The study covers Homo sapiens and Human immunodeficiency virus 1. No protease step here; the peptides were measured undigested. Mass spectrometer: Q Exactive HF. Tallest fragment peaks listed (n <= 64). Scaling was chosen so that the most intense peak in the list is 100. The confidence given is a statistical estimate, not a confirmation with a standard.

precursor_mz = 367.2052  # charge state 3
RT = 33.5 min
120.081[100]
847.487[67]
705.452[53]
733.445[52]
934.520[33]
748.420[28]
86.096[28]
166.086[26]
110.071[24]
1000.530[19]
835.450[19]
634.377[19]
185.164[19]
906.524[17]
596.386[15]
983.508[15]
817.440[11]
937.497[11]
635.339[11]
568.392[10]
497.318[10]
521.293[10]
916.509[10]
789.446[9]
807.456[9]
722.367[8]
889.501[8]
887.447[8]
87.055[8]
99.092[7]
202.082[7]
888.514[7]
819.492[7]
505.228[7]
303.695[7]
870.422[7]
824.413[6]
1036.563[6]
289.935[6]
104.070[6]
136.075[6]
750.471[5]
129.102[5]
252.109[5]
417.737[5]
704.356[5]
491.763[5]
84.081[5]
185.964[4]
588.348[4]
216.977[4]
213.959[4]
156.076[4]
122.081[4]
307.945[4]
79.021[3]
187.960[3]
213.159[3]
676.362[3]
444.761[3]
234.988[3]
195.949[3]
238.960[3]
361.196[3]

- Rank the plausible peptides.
  VIRQVHNSF
Assignment confidence: secure, 99%

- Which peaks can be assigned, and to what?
  imm(L/I) at 86.10; imm(N) at 87.06; imm(H) at 110.07; imm(F) at 120.08; y1 at 166.09; a2 at 185.16; internal NS at 202.08; b2 at 213.16; internal HN at 252.11; y8-H2O++ at 491.76; b4 at 497.32; internal RQVH at 521.29; a5 at 568.39; b5 at 596.39; a6 at 705.45; b6 at 733.45; a7 at 819.49; b7 at 847.49; y7-NH3 at 870.42; y7 at 887.45; a8 at 906.52; b8-H2O at 916.51; b8 at 934.52; y8-NH3 at 983.51; y8 at 1000.53

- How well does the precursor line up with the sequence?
  +0.3 ppm, based on a calculated m/z of 367.2051.

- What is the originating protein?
  Ubiquitin carboxyl-terminal hydrolase isozyme L5 (UCHL5, Q9Y5K5, Homo sapiens), residues 135 to 143.

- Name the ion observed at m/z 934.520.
  The peak at m/z 934.520 is b8: the first 8 residues (VIRQVHNS), charge 1+.